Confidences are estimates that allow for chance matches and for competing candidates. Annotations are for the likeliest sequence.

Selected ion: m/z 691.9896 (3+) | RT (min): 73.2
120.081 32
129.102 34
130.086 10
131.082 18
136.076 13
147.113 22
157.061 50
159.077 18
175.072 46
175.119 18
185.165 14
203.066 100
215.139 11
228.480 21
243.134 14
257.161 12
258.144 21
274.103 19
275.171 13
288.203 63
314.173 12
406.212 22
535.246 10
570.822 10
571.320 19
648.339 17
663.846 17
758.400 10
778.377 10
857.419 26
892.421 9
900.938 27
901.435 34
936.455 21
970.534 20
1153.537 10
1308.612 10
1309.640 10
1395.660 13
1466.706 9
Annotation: 203.066 b2+; 175.072 a2+; 901.435 y15++ 13C; 129.102 y1-H2O+; 120.081 imm. F; 900.938 y15++; 857.419 y14++; 406.212 y3+; 147.113 y1+; 936.455 y16++; 258.144 y2-NH3+; 274.103 b3+; 131.082 int(AS-CO); 159.077 int(AS); 663.846 y10++; 648.339 y5+; 243.134 int(LE); 275.171 y2+; 257.161 y2-H2O+; 215.139 int(LE-CO); 130.086 y1-NH3+; 778.377 y12++; 892.421 y15-NH3++
Shortlist:
1) SDASGTNDFREFVLEMQK	confident
Molecular formula: C88H136N24O32S
Backbone bonds with an ion: 9 of 17
Protein's organism: Homo sapiens

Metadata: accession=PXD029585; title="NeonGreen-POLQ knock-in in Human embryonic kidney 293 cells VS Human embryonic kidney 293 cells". The sample comes from Homo sapiens. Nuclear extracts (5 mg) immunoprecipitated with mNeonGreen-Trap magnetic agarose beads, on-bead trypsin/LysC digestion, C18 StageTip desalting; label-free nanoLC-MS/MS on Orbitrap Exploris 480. Conditions of this sample: strain: HEK-293T; material: nuclear extract; extract: mNeonGreen-Trap immunoprecipitation. Enzymatic digestion was performed using trypsin. How were the spectra acquired? On Orbitrap Exploris 480, using HCD.